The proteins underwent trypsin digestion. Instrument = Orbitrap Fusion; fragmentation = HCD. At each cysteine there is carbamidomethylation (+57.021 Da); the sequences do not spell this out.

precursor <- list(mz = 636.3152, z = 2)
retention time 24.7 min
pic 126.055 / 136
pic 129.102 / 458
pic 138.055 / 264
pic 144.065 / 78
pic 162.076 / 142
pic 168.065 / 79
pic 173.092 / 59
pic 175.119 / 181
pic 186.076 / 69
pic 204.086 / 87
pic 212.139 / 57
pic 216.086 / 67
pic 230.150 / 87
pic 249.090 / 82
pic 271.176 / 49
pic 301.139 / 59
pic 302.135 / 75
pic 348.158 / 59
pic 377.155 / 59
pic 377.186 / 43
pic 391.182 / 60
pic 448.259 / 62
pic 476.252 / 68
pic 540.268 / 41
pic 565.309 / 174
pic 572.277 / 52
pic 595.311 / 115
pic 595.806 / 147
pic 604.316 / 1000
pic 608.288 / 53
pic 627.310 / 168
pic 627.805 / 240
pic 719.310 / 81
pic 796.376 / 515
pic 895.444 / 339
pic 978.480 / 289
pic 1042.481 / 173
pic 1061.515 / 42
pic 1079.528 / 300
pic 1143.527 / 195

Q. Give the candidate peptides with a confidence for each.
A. KTM[Oxidation]VCAGGYIR 0.99

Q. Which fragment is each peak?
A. 604.316 p-CH4SO^2; 796.376 y7; 895.444 y8; 1079.528 y10-CH4SO; 978.480 y9-CH4SO; 627.805 p-NH3^2; 1143.527 y10; 175.119 y1; 565.309 y5; 1042.481 y9; 627.310 p-H2O^2; 230.150 b2; 476.252 b4; 448.259 a4; 348.158 internal TM[Oxidation]V; 212.139 b2-H2O; 271.176 y2-NH3; 377.186 b3

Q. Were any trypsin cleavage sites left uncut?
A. Cleavage did not occur after K1; the total is 1.

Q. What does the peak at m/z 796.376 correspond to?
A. The ion observed at m/z 796.376 is y7. It represents the last 7 residues (CAGGYIR), charge 1+.

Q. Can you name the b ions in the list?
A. b2, b3 and b4.